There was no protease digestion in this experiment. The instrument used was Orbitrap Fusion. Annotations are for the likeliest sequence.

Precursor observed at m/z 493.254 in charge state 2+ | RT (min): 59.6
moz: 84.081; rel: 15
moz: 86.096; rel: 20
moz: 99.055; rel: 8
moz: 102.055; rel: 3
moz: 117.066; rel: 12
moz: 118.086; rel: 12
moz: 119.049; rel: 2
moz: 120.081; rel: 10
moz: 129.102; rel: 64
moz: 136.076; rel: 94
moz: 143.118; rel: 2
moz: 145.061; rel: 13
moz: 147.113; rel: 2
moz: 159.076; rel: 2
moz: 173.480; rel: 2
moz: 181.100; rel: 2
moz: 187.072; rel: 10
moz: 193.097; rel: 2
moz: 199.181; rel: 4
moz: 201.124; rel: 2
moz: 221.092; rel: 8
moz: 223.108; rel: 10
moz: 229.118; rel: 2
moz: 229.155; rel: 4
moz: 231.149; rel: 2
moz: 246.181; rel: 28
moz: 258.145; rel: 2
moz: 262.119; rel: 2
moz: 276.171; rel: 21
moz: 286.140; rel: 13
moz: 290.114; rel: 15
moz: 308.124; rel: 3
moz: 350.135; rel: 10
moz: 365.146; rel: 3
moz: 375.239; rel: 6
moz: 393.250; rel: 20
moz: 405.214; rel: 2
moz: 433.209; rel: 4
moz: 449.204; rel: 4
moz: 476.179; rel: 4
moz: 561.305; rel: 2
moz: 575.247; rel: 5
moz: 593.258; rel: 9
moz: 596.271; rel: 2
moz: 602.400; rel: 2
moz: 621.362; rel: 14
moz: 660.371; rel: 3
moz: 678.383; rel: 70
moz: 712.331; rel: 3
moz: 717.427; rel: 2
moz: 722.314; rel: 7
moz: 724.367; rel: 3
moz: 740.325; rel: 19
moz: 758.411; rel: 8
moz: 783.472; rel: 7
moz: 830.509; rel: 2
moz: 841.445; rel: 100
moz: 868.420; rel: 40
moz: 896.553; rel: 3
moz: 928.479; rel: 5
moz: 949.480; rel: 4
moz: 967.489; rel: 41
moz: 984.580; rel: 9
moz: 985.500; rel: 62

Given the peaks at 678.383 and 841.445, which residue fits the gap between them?
The interval measures 163.062 and matches tyrosine (Y), residue mass 163.063.

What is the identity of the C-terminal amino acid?
Valine (V).

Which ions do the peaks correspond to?
118.086 y1
246.181 y2
393.250 y3
621.362 y5
678.383 y6
841.445 y7
928.479 y8
145.061 b2
308.124 b3
365.146 b4
593.258 b6
740.325 b7
868.420 b8
229.155 y2-NH3
375.239 y3-H2O
660.371 y6-H2O
290.114 b3-H2O
476.179 b5-H2O
575.247 b6-H2O
722.314 b7-H2O
117.066 a2
712.331 a7
985.500 p
159.076 int. GE-CO
187.072 int. GE
193.097 int. YG-CO
201.124 int. EV-CO
221.092 int. YG
229.118 int. EV
276.171 int. FK
286.140 int. GEV
350.135 int. YGE
433.209 int. GEVF
449.204 int. YGEV
84.081 Imm-K-NH3
102.055 Imm-E
120.081 Imm-F
136.076 Imm-Y

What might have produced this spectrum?
GSYGEVFKV [0.99]

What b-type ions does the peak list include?
b2, b3, b4, b6, b7 and b8.